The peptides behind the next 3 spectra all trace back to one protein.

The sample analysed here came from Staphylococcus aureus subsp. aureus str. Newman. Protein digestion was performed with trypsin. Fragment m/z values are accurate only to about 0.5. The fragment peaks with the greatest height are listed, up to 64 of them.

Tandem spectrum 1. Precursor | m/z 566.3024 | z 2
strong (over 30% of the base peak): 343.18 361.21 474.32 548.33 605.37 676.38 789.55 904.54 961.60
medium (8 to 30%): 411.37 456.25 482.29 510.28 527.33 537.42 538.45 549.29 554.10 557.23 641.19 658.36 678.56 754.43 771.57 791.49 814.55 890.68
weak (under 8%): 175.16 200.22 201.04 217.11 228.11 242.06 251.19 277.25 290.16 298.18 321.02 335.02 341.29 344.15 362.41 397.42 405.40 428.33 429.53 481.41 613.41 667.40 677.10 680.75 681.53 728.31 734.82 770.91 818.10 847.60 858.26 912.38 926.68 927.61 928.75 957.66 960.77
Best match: [+57.0215]-LGDLAMIWR
Match probability: 0.85
Interpreted peaks: 175.16 -> y1 | 200.22 -> a2 | 228.11 -> b2 | 343.18 -> b3 | 361.21 -> y2 | 428.33 -> a4 | 456.25 -> b4 | 474.32 -> y3 | 481.41 -> y8^2+ | 527.33 -> b5 | 557.23 -> parent-H2O^2+ | 605.37 -> y4 | 658.36 -> b6 | 676.38 -> y5 | 789.55 -> y6 | 904.54 -> y7 | 957.66 -> b8 | 961.60 -> y8

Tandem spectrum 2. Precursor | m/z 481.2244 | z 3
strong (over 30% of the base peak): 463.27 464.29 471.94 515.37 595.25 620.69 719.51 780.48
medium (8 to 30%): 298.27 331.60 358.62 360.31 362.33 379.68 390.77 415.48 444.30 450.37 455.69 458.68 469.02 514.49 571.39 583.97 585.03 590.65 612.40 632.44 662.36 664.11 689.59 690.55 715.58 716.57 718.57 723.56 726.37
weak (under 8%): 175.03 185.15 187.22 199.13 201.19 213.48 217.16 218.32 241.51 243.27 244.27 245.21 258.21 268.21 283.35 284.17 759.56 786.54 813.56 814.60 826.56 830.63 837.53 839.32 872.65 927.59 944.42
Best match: IC[+57.0215]SYAQGFAQMR[+10.0083]
Match probability: 0.99
Interpreted peaks: 185.15 -> y1 | 258.21 -> y4^2+ | 298.27 -> y2-H2O or b5^2+ | 360.31 -> y6^2+ | 362.33 -> b6^2+ | 390.77 -> b7^2+ | 444.30 -> y3 | 464.29 -> b8^2+ | 515.37 -> y4 | 595.25 -> b5 | 620.69 -> b11-H2O^2+ | 662.36 -> y5 | 719.51 -> y6 | 723.56 -> b6 | 780.48 -> b7 | 927.59 -> b8

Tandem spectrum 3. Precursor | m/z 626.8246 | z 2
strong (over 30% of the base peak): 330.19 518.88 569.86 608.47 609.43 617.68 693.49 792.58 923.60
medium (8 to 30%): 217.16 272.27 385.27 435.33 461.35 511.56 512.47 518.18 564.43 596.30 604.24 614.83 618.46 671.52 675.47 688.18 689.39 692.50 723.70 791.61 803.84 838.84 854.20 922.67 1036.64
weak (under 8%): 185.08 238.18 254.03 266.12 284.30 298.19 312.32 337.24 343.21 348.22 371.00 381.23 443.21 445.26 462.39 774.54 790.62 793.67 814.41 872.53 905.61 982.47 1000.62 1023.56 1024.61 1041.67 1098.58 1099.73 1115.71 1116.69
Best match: TDLMVEESK[+8.0142]GK[+8.0142]
Match probability: 0.99
Interpreted peaks: 217.16 -> b2 | 312.32 -> b3-H2O | 330.19 -> b3 | 348.22 -> y3 | 435.33 -> y4 | 443.21 -> b4-H2O | 461.35 -> b4 | 518.88 -> y9^2+ | 564.43 -> y5 | 617.68 -> parent-H2O^2+ | 675.47 -> y6-H2O | 693.49 -> y6 | 774.54 -> y7-H2O | 792.58 -> y7 | 793.67 -> y7 isotope | 923.60 -> y8 | 1023.56 -> b9-H2O | 1024.61 -> b9-NH3 | 1036.64 -> y9 | 1041.67 -> b9 | 1098.58 -> b10 | 1099.73 -> b10 isotope

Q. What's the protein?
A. 6-phosphogluconate dehydrogenase, decarboxylating (gnd, Q931R3).

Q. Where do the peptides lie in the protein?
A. TDLMVEESKGK (38-48), ICSYAQGFAQMR (329-340), LGDLAMIWR (352-360).

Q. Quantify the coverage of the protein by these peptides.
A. The peptides cover 32 of the 468 residues, i.e. 7%.